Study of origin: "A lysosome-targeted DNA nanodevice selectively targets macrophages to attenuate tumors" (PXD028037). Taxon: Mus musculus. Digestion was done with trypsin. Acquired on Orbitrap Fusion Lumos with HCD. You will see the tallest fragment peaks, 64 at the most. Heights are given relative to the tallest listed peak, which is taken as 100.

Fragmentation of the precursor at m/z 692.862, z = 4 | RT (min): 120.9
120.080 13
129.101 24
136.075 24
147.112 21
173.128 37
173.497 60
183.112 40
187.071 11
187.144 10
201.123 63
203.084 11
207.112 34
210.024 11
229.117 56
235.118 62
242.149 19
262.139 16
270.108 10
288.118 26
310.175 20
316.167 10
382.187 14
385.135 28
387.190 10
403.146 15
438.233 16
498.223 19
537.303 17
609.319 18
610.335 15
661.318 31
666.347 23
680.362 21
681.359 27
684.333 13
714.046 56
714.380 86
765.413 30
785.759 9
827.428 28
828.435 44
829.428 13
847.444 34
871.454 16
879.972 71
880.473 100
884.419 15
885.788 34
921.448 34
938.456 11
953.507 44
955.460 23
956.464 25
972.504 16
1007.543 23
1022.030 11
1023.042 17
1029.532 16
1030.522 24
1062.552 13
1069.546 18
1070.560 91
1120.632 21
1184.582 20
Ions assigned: y1 +K at 147.112, y2 +Y at 310.175, y3 +Q at 438.233, y4 +V at 537.303, y5 +E at 666.347, y6 +V at 765.413, y8 +NK at 1007.543, y9 +L at 1120.632, y15²⁺ at 879.972, y16²⁺ +F at 953.507, y17²⁺ +H at 1022.030, y18²⁺ +P at 1070.560, y18³⁺ at 714.046, y21³⁺ +ETI at 828.435, y22³⁺ +G at 847.444, y23³⁺ +D at 885.788, b2 +LD at 229.117, b17²⁺ at 938.456, y1-H2O at 129.101, y15-NH3²⁺ at 871.454, b5-H2O at 498.223, a2 at 201.123, int GE at 187.071, int PH at 235.118, int GET-H2O at 270.108, int GET at 288.118, int FPA at 316.167, int PHF at 382.187, int DGET at 403.146, Imm-F at 120.080, Imm-Y at 136.075, y18³⁺+i at 714.380, y15²⁺+i at 880.473
Best hit: LDGETIPHFPANQEVLNKVEVQYK, very strong
PTMs: none; Chemical formula: C125H194N32O39; Monoisotopic mass: 2767.4181 Da; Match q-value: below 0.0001; Protein match: Adenylosuccinate synthetase isozyme 2 (Adss2, P46664); Location: 380-403